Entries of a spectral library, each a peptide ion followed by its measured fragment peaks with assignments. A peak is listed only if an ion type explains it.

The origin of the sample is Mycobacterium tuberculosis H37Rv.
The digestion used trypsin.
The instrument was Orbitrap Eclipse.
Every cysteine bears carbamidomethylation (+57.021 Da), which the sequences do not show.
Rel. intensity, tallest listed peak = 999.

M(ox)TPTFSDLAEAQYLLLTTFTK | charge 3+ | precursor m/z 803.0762
120.080	103 <imm(F)>
136.076	589 <imm(Y)>
147.113	118 <y1>
200.103	249 <internal-AQ>
221.096	284 <a2>
248.161	276 <y2>
249.091	326 <b2>
395.231	311 <y3>
496.280	325 <y4>
597.327	637 <y5>
710.408	782 <y6>
796.319	587 <b7>
823.493	999 <y7>
891.384	210 <b8-H2O>
909.389	430 <b8>
936.577	817 <y8>
962.431	177 <b9-H2O>
980.446	249 <b9>
1099.640	758 <y9>
1109.486	352 <b10>
1227.699	450 <y10>
1298.742	255 <y11>
1308.569	315 <b12>
P(correct): 0.99

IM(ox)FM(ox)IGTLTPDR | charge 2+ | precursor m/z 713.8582
120.081	334 <imm(F)>
175.119	391 <y1>
197.129	142 <b2-CH4SO>
261.127	340 <b2>
387.200	436 <y3>
408.197	235 <b3>
488.249	298 <y4>
491.233	104 <b4-CH4SO>
555.234	182 <b4>
601.333	185 <y5>
681.859	144 <p-CH4SO^2+>
702.383	134 <y6>
759.405	999 <y7>
872.489	513 <y8>
955.520	186 <y9-CH4SO>
1019.519	223 <y9>
1102.594	614 <y10-CH4SO>
1166.593	596 <y10>
P(correct): 0.99

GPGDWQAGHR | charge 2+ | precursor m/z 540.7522
110.071	251 <imm(H)>
127.086	602 <a2>
155.082	222 <b2>
158.093	145 <y1-NH3>
159.091	274 <imm(W)>
175.119	839 <y1>
212.103	255 <b3>
270.108	247 <internal-PGD>
327.131	554 <b4>
369.200	429 <y3>
440.238	756 <y4>
512.243	612 <y9^2+>
551.276	160 <y5-NH3>
568.299	513 <y5>
754.377	925 <y6>
869.403	365 <y7>
926.426	999 <y8>
P(correct): 0.99

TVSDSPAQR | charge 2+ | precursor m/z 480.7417
173.128	999 <a2>
175.119	127 <y1>
201.123	131 <b2>
288.155	49 <b3>
471.268	167 <y4>
558.301	549 <y5>
673.325	120 <y6>
760.362	920 <y7>
P(correct): 0.99

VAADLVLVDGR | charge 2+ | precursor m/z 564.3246
143.118	573 <a2>
171.113	473 <b2>
175.119	277 <y1>
232.141	573 <y2>
242.150	113 <b3>
258.110	163 <internal-AAD>
300.158	166 <internal-ADL>
347.169	241 <y3>
357.177	216 <b4>
371.193	183 <internal-AADL>
399.222	134 <internal-ADLV>
442.268	159 <a5>
446.235	191 <y4>
470.260	157 <b5>
559.322	999 <y5>
658.390	840 <y6>
771.463	463 <y7>
886.503	446 <y8>
957.537	936 <y9>
1028.566	260 <y10>
P(correct): 0.99